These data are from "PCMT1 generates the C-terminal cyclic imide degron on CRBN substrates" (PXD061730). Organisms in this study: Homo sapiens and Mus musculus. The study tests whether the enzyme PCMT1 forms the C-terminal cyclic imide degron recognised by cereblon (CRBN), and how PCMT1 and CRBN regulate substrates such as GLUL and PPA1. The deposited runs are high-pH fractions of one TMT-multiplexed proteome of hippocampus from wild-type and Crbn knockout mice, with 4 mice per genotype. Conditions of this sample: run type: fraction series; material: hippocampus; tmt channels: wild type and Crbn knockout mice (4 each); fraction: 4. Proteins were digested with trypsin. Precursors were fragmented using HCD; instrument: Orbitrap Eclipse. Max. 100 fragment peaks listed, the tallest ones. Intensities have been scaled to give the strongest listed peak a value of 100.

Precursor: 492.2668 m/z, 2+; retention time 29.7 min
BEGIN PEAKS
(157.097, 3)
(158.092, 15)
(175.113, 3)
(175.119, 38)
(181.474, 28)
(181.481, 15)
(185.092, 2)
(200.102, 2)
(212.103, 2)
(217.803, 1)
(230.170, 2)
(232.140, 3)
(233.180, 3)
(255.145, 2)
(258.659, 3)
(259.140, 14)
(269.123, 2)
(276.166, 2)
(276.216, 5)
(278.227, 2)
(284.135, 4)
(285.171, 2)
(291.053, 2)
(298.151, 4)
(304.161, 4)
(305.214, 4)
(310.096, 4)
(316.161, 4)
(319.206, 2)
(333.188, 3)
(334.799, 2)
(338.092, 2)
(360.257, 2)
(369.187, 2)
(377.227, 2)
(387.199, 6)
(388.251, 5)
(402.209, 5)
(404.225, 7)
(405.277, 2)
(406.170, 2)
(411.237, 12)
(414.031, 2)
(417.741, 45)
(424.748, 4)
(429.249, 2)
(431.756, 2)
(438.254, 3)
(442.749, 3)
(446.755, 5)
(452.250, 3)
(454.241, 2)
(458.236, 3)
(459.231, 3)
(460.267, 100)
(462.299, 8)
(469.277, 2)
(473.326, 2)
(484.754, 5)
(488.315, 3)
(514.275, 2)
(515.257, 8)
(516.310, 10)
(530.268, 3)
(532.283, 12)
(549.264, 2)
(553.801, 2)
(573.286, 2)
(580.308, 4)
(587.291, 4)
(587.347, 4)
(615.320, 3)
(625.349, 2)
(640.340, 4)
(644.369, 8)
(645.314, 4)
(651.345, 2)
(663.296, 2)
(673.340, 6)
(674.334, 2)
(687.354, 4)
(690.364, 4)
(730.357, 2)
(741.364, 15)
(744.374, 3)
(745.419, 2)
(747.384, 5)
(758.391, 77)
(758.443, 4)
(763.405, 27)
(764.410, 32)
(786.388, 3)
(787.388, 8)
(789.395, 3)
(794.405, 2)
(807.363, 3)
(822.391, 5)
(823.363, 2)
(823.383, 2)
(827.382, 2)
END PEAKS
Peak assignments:
175.12  y1 +R
333.19  y3 +AS
404.23  y4 +A
532.28  y6 +GA
452.25  b1 +(tmtpro)-M(ox)
580.31  b3 +GA
651.35  b4 +A
158.09  y1-NH3
316.16  y3-NH3
387.20  y4-NH3
458.24  y5-NH3
514.28  y6-H2O
515.26  y6-NH3
516.31  b3-CH4SO
587.35  b4-CH4SO
745.42  b6-CH4SO
460.27  precursor-CH4SO²⁺
305.21  intact tag
Proposed peptides:
- (tmtpro)-M(ox)GAAASR: strong, 85%
PTMs: a TMTpro tag on the N-terminus and oxidation on M1 | Elemental formula: C33[13C]7H71N11[15N]2O13S | Error: -0.0 ppm | Observed mass: 982.519 Da | Order taken from the database: G2-A3, A5-S6